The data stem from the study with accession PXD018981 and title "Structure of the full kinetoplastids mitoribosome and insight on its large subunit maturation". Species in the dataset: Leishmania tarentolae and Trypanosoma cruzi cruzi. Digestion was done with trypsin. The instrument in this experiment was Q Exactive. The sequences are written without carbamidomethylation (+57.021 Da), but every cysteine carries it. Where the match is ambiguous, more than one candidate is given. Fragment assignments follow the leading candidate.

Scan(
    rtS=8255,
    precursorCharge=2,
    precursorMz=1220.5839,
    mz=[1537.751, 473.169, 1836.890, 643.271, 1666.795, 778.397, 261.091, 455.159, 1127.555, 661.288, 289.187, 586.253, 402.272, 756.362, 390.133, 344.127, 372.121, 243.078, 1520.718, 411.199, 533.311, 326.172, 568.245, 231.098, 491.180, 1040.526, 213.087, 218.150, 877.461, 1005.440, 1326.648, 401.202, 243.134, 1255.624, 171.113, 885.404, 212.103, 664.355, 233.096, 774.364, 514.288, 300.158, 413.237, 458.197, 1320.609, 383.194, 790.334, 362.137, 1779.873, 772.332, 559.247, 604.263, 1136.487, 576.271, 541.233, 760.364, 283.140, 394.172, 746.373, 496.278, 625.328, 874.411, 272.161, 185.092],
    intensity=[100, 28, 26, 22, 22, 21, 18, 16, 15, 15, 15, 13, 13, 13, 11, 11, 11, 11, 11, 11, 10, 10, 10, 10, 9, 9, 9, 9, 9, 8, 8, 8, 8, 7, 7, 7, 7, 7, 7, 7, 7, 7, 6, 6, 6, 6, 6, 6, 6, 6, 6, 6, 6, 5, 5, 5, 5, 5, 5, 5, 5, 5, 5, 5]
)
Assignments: {"y(2) +AK": 218.150, "y(3) +A": 289.187, "y(4) +L": 402.272, "y(5) +M": 533.311, "y(6) +M": 664.355, "y(7) +N": 778.397, "y(8) +V": 877.461, "y(9) +Y": 1040.526, "y(10) +S": 1127.555, "y(11) +Q": 1255.624, "y(12) +A": 1326.648, "y(14) +PN": 1537.751, "y(15) +E": 1666.795, "y(16) +L": 1779.873, "y(17) +G": 1836.890, "b(2) +EM": 261.091, "b(3) +E": 390.133, "b(4) +T": 491.180, "b(5) +L": 604.263, "b(6) +G": 661.288, "b(7) +L": 774.364, "y(3)-NH3": 272.161, "y(14)-NH3": 1520.718, "y(14)-H2O++": 760.364, "b(2)-H2O": 243.078, "b(3)-H2O": 372.121, "b(4)-H2O": 473.169, "b(5)-H2O": 586.253, "b(6)-H2O": 643.271, "b(7)-H2O": 756.362, "b(8)-H2O": 885.404, "a(2)": 233.096, "a(3)": 362.137, "a(5)": 576.271, "a(7)": 746.373, "int. LG": 171.113, "int. PN": 212.103, "int. ET-H2O": 213.087, "int. ET": 231.098, "int. LE": 243.134, "int. PNA": 283.140, "int. GLE": 300.158, "int. ETLG": 401.202, "int. PNAQ": 411.199, "int. LGLE": 413.237}
Candidate peptides: {"EMETLGLEPNAQSYVNMMLAAK": "99%"}
Modified residues: none
Elemental formula: C104H170N26O35S3
Theoretical neutral mass: 2439.1484 Da
Error: +2.0 ppm
Bonds covered: 18 of 21
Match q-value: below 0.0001
Taxon: Leishmania tarentolae
Measured neutral mass: 2439.153 Da
Residues the ladder does not order: E1-M2, P9-N10, A21-K22